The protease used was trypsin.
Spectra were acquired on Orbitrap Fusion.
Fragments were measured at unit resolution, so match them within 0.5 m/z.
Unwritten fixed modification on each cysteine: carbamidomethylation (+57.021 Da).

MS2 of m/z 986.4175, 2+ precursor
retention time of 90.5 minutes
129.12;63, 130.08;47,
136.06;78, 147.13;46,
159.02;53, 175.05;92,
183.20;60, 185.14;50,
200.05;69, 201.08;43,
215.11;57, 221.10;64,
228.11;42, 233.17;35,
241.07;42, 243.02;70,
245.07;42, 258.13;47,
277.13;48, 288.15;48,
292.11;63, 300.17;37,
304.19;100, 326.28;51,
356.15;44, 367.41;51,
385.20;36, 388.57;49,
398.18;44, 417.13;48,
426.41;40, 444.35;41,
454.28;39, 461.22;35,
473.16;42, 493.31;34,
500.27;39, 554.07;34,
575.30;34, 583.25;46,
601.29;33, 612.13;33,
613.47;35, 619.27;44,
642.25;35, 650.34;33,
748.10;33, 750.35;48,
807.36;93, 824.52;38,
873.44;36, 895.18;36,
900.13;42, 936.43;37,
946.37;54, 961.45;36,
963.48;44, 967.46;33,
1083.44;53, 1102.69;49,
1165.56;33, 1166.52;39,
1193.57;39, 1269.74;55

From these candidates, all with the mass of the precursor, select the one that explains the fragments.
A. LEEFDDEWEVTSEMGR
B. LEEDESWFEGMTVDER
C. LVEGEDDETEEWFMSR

LEEDESWFEGMTVDER, labeled B. The counts of b and y ions that match are 5 for A, 10 for B and 1 for C.

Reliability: secure, 99%
Assigned peaks:
* 159.02 = imm(W)
* 175.05 = y(1)
* 215.11 = a(2)
* 243.02 = b(2)
* 304.19 = y(2)
* 619.27 = y(5)
* 750.35 = y(6)
* 807.36 = y(7)
* 936.43 = y(8)
* 1083.44 = y(9)
* 1165.56 = b(9)
* 1269.74 = y(10)